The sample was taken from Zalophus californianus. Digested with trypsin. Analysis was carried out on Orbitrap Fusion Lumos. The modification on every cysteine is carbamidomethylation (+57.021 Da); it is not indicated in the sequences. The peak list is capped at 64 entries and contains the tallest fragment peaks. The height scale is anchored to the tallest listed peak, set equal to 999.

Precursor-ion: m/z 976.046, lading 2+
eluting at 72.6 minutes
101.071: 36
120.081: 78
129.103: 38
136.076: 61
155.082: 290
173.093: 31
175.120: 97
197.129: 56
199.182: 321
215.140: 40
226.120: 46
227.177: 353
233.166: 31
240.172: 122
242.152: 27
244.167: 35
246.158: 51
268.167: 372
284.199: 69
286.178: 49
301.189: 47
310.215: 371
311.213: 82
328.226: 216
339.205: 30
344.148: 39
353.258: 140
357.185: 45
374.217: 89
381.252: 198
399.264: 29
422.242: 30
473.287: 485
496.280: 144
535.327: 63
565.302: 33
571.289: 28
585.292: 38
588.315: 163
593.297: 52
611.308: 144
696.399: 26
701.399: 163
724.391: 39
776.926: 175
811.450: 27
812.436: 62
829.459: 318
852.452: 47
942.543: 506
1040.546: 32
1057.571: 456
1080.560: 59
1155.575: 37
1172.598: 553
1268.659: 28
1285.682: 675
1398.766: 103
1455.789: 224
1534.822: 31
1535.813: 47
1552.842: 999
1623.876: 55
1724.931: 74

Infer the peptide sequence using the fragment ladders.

The neutral mass of the precursor (m/z 976.046, 2+) is 1950.077 Da.

Series: y; read from: C-terminus; start: water plus a proton (19.018):
y1 175.120: +156.102 = R
y2 246.158: +71.038 = A
y3 374.217: +128.059 = Q
y4 473.287: +99.070 = V
y5 588.315: +115.028 = D
y6 701.399: +113.084 = L/I
y7 829.459: +128.060 = Q
y8 942.543: +113.084 = L/I
y9 1057.571: +115.028 = D
y10 1172.598: +115.027 = D
y11 1285.682: +113.084 = L/I
y12 1398.766: +113.084 = L/I
y13 1455.789: +57.023 = G
y14 1552.842: +97.053 = P
y15 1623.876: +71.034 = A
y16 1724.931: +101.055 = T
Subtract the last y ion from the whole peptide (MH+): 226.15 = tentatively L/I + L/I

b series (read from the N-terminus; start 1.007, a proton):
b2 227.177: +226.170 = tentatively L/I + L/I
b3 328.226: +101.049 = T
b4 399.264: +71.038 = A

The steps fix <gap 226.170>TAPGLLDDLQLDVQAR, where a mass stands for residues that they leave open. Any L could be I.

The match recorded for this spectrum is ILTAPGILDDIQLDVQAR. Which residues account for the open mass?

Gap 226.170 -> IL (226.168)
The whole peptide comes to 1950.079 Da, against 1950.077 measured.

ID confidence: secure, 99%
Fragment annotation: 1552.842 [y14], 1285.682 [y11], 1172.598 [y10], 942.543 [y8], 473.287 [y4], 1057.571 [y9], 268.167 [int PGI], 310.215 [b3-H2O], 227.177 [b2], 199.182 [a2], 829.459 [y7], 155.082 [int PG], 1455.789 [y13], 328.226 [b3], 381.252 [b4-H2O], 776.926 [y14^2+], 588.315 [y5], 701.399 [y6], 496.280 [int PGILD], 611.308 [int PGILDD], 1398.766 [y12], 175.120 [y1], 374.217 [y3], 1724.931 [y16], 284.199 [int GIL], 535.327 [b6-H2O], 197.129 [int LT-H2O], 1623.876 [y15], 246.158 [y2], 286.178 [int LTA], 1535.813 [y14-NH3], 226.120 [int APG], 215.140 [int LT], 344.148 [int LDD], 1155.575 [y10-NH3], 101.071 [immonium Q], 1040.546 [y9-NH3], 1534.822 [y14-H2O], 173.093 [int TA], 339.205 [int APGI], 399.264 [b4], 571.289 [y5-NH3], 1268.659 [y11-NH3], 811.450 [y7-H2O], 242.152 [int IQ]